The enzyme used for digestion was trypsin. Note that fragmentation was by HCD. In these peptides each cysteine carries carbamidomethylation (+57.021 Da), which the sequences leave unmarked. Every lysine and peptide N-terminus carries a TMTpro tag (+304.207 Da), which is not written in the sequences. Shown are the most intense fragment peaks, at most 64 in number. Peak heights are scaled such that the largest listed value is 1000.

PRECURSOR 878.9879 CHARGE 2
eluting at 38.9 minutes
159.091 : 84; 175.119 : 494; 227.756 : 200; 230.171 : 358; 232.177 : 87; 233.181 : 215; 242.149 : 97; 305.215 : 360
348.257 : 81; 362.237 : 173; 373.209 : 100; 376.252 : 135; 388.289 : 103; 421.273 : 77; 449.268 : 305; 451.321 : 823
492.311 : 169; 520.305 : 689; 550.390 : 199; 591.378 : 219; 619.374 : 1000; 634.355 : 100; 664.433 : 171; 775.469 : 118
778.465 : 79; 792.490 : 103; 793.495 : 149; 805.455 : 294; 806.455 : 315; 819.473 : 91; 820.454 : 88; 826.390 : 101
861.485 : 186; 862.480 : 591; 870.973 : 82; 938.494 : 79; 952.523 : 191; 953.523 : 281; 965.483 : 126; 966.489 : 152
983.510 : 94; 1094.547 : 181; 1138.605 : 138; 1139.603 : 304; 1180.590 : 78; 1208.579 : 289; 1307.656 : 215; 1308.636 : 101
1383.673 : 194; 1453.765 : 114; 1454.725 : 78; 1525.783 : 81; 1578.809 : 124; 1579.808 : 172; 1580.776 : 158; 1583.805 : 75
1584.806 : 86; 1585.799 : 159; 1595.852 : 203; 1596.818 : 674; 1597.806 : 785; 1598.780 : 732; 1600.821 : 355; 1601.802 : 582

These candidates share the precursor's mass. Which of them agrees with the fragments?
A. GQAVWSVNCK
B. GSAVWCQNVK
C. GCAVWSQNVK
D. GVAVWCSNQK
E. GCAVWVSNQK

The answer is B.

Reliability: 99%
Explained peaks:
m/z 159.091: immonium W
m/z 305.215: intact tag
m/z 362.237: b1
m/z 421.273: a2
m/z 449.268: b2
m/z 451.321: y1
m/z 492.311: a3
m/z 520.305: b3
m/z 550.390: y2
m/z 591.378: a4
m/z 619.374: b4
m/z 664.433: y3
m/z 775.469: y4-NH3
m/z 792.490: y4
m/z 805.455: b5
m/z 952.523: y5
m/z 965.483: b6
m/z 966.489: b6 iso1
m/z 1138.605: y6
Apparently also in the isolation window: AGAGSATLSMAYAGAR, charge 2, m/z 879.96; its peaks: y1 175.119, b7 820.454, y8 826.390, y15 1383.673, b15 1584.806